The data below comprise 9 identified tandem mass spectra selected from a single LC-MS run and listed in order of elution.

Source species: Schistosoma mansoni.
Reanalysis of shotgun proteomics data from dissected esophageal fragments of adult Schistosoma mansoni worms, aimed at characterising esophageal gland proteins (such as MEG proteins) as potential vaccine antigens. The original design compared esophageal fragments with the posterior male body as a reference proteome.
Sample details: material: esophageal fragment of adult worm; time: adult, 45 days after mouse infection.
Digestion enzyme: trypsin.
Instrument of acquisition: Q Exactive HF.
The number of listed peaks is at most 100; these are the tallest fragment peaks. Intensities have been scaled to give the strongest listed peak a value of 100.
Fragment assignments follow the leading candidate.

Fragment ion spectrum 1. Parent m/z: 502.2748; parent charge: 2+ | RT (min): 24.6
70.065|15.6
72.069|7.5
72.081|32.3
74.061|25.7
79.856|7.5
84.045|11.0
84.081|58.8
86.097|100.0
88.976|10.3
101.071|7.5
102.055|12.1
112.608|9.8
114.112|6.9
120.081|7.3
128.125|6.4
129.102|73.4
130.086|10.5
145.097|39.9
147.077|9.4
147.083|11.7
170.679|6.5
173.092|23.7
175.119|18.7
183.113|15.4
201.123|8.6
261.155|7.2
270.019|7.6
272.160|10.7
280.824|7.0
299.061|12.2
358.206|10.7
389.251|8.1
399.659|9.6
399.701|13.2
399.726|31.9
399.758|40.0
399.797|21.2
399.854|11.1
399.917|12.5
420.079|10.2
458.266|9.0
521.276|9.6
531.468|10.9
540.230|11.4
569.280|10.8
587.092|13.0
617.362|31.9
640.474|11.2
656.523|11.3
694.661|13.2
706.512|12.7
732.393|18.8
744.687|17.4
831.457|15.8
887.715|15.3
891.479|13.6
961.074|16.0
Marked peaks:
70.065	imm(P)
72.081	imm(V)
74.061	a1
84.081	imm(K-NH3)
86.097	imm(L/I)
129.102	y1-H2O
130.086	y1-NH3
145.097	a2
173.092	b2
261.155	y2
272.160	b3
358.206	y3
732.393	y7
831.457	y8
Ranking: {"TAVSSISPNK": "90%"}
Modifications: none
Matched intensity: 45%
Taxon: Schistosoma mansoni
Observed mass: 1002.535 Da

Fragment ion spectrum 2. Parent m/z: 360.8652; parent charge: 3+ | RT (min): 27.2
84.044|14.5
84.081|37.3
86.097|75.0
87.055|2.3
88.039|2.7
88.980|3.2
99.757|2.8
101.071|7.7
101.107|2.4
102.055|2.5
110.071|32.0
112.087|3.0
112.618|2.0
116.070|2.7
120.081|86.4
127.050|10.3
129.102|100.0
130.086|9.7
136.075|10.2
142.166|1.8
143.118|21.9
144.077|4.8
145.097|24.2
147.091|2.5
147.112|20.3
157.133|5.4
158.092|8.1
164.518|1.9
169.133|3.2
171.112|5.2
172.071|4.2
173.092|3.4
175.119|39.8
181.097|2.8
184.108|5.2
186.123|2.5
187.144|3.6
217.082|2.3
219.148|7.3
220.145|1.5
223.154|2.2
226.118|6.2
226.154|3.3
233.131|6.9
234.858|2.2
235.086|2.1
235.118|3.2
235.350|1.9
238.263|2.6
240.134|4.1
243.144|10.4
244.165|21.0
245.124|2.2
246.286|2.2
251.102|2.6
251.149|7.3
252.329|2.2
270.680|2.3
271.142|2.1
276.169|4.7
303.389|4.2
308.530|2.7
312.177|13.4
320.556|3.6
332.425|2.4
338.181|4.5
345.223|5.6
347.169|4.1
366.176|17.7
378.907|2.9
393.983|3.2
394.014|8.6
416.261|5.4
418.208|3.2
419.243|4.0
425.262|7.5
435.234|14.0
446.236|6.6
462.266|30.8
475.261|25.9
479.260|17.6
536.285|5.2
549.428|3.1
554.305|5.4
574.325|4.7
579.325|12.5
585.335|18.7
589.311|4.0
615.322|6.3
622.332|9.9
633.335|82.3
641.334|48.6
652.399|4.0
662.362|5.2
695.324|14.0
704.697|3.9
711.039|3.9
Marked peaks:
84.081	imm(K-NH3)
101.107	imm(K)
112.087	imm(R-NH3)
120.081	imm(F)
136.075	imm(Y)
145.097	a2
158.092	y1-NH3
173.092	b2
175.119	y1
338.181	y2
418.208	y3-NH3
435.234	y3
446.236	y7-NH3++
536.285	y4
615.322	y5-H2O
633.335	y5
Ranking: {"TAFKPTPYR": "99%"}
Modifications: none
Matched intensity: 31%
Taxon: Schistosoma mansoni
Observed mass: 1079.574 Da

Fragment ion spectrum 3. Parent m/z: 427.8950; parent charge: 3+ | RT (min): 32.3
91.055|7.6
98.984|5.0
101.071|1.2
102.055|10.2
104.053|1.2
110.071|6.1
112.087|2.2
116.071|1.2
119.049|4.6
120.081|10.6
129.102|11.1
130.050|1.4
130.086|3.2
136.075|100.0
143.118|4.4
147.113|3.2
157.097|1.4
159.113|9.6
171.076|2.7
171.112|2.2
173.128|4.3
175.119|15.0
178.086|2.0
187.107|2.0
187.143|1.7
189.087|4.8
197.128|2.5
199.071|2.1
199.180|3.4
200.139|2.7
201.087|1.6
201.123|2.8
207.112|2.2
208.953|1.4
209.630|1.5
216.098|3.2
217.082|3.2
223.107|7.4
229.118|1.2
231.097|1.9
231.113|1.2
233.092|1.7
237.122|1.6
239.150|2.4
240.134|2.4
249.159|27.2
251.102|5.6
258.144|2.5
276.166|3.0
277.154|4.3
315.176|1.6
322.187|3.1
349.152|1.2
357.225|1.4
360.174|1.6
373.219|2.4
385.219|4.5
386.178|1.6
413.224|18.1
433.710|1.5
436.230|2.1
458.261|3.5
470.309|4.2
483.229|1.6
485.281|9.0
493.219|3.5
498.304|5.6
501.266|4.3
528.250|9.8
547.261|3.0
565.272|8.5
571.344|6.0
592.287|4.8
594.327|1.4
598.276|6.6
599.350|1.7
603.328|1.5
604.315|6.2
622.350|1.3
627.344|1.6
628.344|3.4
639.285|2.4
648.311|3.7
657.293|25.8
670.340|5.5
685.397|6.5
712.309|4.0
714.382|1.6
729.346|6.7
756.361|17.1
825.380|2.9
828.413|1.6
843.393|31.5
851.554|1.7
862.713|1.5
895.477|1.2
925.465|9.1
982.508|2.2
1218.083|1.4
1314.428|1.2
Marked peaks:
110.071	imm(H)
112.087	imm(R-NH3)
129.102	a2
157.097	b2
175.119	y1
493.219	y4
592.287	y5
729.346	y6
828.413	y7
925.465	y8
Ranking: {"VGSIPVHVAC[Carbamidomethyl]SR": "90%"}
Modifications: carbamidomethylation on C10
Matched intensity: 11%
Observed mass: 1280.663 Da
Another precursor seems to contribute: YLYSVEDHTR (3+), giving y2 276.166, b2 277.154, y3 413.224, y4 528.250, y5 657.293, y6 756.361, y7 843.393

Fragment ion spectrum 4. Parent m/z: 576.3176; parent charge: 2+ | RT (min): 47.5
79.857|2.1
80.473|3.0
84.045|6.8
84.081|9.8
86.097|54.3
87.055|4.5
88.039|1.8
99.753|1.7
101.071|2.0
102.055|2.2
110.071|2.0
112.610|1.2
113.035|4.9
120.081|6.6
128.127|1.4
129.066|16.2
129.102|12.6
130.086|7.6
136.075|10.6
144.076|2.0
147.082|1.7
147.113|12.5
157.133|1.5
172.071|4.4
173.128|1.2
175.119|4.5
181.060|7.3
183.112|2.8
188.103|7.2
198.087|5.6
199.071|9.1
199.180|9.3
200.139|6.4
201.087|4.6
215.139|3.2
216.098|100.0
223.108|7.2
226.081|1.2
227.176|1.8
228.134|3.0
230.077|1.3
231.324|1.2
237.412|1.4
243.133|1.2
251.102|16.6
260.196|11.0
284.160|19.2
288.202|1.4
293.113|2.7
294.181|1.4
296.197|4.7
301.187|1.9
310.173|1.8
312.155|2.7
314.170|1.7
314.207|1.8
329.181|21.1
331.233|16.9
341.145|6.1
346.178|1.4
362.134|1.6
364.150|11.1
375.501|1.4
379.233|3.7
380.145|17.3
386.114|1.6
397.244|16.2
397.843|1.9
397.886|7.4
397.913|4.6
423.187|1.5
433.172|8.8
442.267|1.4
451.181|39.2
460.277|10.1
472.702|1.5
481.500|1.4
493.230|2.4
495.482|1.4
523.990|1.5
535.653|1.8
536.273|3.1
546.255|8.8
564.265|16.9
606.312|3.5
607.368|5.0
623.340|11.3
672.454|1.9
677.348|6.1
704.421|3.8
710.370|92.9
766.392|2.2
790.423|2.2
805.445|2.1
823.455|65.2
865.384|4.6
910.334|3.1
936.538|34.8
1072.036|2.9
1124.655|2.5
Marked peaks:
84.045	imm(E-H2O)
84.081	imm(K-NH3)
86.097	imm(L/I)
87.055	imm(N)
102.055	imm(E)
129.102	y1-H2O
130.086	y1-NH3
136.075	imm(Y)
147.113	y1
188.103	a2
198.087	b2-H2O
199.071	b2-NH3
199.180	LI-CO internal
200.139	NL-CO internal
201.087	EA internal
216.098	b2
223.108	SY-CO internal
227.176	LI internal
228.134	NL internal
251.102	SY internal
260.196	y2
293.113	YE internal
301.187	a3
312.155	b3-NH3
314.170	EAI internal
314.207	y3-NH3
329.181	b3
331.233	y3
362.134	SYE-H2O internal
364.150	YEA internal
380.145	SYE internal
442.267	b4
451.181	SYEA internal
460.277	y4
493.230	ISYE internal
606.312	y5-NH3
623.340	y5
710.370	y6
805.445	y7-H2O
823.455	y7
936.538	y8
Ranking: {"TNLISYEAIK": "99%"}
Modifications: none
Matched intensity: 74%
Taxon: Schistosoma mansoni
Observed mass: 1150.621 Da

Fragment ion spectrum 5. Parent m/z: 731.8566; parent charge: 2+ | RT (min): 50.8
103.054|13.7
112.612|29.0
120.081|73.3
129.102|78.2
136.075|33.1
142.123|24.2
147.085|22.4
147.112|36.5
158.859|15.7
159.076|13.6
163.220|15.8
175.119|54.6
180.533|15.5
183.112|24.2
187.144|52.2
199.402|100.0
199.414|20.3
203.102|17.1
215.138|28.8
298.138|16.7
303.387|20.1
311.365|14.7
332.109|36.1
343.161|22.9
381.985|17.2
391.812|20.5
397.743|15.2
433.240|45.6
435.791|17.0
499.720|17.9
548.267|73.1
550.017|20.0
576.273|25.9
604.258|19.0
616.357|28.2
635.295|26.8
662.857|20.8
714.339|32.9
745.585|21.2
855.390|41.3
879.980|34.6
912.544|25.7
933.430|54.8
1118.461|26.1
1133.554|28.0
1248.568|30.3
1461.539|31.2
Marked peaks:
129.102	y1-H2O
147.112	y1
187.144	a2
215.138	b2
576.273	y4
933.430	y7
1133.554	y9
1248.568	y10
Ranking: {"LTDSIEEVNWEK": "90%"}
Modifications: none
Matched intensity: 23%
Taxon: Schistosoma mansoni
Observed mass: 1461.699 Da

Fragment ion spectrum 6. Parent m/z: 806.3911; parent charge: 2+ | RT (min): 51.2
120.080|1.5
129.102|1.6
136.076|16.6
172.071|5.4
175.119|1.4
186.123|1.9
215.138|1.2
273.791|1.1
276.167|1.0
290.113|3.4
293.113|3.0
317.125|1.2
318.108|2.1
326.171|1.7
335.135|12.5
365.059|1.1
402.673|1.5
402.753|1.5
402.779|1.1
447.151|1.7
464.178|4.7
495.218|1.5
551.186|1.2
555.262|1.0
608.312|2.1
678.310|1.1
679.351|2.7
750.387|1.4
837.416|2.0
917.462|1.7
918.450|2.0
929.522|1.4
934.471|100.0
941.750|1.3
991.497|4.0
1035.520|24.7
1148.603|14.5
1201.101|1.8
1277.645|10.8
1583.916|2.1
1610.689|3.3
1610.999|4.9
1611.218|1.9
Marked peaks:
120.080	imm(F)
136.076	imm(Y)
172.071	b2
175.119	y1
215.138	LT internal
276.167	y2
293.113	YE internal
317.125	b3-H2O
318.108	b3-NH3
335.135	b3
447.151	b4-NH3
464.178	b4
608.312	y5
678.310	b6
679.351	y6
750.387	y7
837.416	y8
934.471	y9
1035.520	y10
1148.603	y11
1277.645	y12
Ranking: {"NGYELTPSAAANFTR": "99%"}
Modifications: none
Matched intensity: 83%
Taxon: Schistosoma mansoni
Observed mass: 1610.768 Da

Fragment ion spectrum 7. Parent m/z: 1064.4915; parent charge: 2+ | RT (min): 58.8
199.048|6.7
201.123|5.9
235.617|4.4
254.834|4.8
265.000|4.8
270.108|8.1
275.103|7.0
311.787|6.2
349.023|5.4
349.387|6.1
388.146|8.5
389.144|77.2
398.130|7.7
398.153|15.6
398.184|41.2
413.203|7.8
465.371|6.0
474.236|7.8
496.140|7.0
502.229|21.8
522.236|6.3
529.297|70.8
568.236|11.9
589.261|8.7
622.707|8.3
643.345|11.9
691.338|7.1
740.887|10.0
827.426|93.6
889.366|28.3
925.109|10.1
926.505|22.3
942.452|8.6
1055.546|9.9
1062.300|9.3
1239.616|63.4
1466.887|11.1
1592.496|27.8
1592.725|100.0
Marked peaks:
201.123	LS internal
270.108	PGD internal
275.103	b2
388.146	SGNE internal
389.144	b3
413.203	PVTD internal
474.236	a4
502.229	b4
529.297	y5
568.236	PSNPGD internal
589.261	b5
643.345	y6
827.426	y8
889.366	b8
942.452	y9
1239.616	y12
Ranking: {"[Gln->pyro-Glu]-QYNLSGNEPVTDPSNPGDIK": "90%"}
Modifications: cyclisation to pyroglutamate on the N-terminus
Matched intensity: 57%
Taxon: Schistosoma mansoni
Observed mass: 2126.968 Da

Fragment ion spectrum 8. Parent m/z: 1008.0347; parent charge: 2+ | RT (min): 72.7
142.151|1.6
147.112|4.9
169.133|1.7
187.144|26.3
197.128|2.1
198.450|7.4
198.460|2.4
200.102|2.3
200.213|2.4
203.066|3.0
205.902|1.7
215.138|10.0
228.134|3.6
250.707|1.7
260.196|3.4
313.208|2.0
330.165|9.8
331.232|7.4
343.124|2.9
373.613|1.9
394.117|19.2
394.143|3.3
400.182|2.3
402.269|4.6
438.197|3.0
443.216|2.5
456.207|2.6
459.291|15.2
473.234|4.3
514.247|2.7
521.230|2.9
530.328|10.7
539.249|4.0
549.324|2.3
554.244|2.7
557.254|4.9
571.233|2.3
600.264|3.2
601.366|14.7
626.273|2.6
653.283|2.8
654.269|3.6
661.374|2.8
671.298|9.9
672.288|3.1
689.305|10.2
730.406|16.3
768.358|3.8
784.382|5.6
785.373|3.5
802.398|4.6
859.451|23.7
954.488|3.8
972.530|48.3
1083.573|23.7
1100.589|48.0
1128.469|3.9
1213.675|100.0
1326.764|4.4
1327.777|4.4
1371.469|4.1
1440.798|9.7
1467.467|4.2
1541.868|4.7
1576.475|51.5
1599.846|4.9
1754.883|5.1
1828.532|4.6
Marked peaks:
147.112	y1
187.144	a2
197.128	b2-H2O
200.102	AAG internal
203.066	DS internal
215.138	b2
228.134	NI internal
260.196	y2
330.165	b3
331.232	y3
402.269	y4
456.207	b5-H2O
459.291	y5
530.328	y6
557.254	b6-H2O
601.366	y7
671.298	b7-H2O
689.305	b7
730.406	y8
784.382	b8-H2O
802.398	b8
859.451	y9
972.530	y10
1083.573	y11-NH3
1100.589	y11
1213.675	y12
1326.764	y13
1327.777	y13 isotope
1440.798	y14
Ranking: {"TLDSGTNILQLEEAAGAAIK": "99%"}
Modifications: none
Matched intensity: 70%
Taxon: Schistosoma mansoni
Observed mass: 2014.055 Da

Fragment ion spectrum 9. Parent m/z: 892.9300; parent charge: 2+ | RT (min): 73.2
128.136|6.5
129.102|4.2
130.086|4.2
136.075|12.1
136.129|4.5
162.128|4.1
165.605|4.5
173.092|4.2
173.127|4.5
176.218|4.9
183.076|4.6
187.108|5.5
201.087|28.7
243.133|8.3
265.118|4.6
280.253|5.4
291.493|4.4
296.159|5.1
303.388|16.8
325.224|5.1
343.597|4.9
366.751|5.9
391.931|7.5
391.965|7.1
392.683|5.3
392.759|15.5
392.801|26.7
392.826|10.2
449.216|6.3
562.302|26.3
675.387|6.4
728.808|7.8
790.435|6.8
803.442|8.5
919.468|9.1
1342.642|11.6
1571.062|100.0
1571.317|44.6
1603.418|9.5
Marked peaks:
129.102	y1-H2O
130.086	y1-NH3
136.075	imm(Y)
173.092	a2
183.076	b2-H2O
201.087	b2
296.159	b3-H2O
449.216	y4
562.302	y5
675.387	y6
803.442	y7
1342.642	y11
Ranking: {"EAIEYNFDQIINGMK": "90%"}
Modifications: none
Matched intensity: 26%
Taxon: Schistosoma mansoni
Observed mass: 1783.845 Da